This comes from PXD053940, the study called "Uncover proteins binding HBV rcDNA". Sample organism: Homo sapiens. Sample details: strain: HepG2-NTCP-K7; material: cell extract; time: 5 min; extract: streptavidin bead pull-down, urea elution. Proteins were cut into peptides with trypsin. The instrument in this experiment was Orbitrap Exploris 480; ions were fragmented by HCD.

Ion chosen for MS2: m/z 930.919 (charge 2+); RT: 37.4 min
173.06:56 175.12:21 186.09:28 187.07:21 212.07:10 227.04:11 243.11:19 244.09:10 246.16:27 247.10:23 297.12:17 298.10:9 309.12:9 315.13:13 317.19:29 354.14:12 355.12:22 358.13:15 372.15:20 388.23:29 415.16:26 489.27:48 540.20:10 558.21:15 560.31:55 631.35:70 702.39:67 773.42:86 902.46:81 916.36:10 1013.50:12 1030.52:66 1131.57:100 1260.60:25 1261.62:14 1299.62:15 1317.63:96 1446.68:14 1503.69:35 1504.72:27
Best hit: [Carbamyl]-EGQGEGETQEAAAATAAAR
Certainty: good, 85%
Modifications: carbamylation on the N-terminus | Chemical formula: C72H117N25O33 | Bond coverage: 16 of 18 | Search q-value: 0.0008 | Protein match: Epiplakin (EPPK1, P58107) | Precursor neutral mass: 1859.823 Da | Residues whose order the peaks leave open: G2-Q3, G6-E7
Peaks accounted for:
173.06 56 b1
175.12 21 y1
186.09 28 internal GQ
187.07 21 internal GE
212.07 10 b2-H2O
227.04 11 n/a
243.11 19 internal GQG
244.09 10 internal GEG
246.16 27 y2
247.10 23 n/a
297.12 17 internal QGE-H2O
298.10 9 n/a
309.12 9 n/a
315.13 13 internal QGE
317.19 29 y3
354.14 12 n/a
355.12 22 n/a
358.13 15 b3
372.15 20 internal GQGE
388.23 29 y4
415.16 26 b4
489.27 48 y5
540.20 10 n/a
558.21 15 n/a
560.31 55 y6
631.35 70 y7
702.39 67 y8
773.42 86 y9
902.46 81 y10
916.36 10 n/a
1013.50 12 y11-NH3
1030.52 66 y11
1131.57 100 y12
1260.60 25 n/a
1261.62 14 n/a
1299.62 15 y14-H2O
1317.63 96 y14
1446.68 14 y15
1503.69 35 y16
1504.72 27 n/a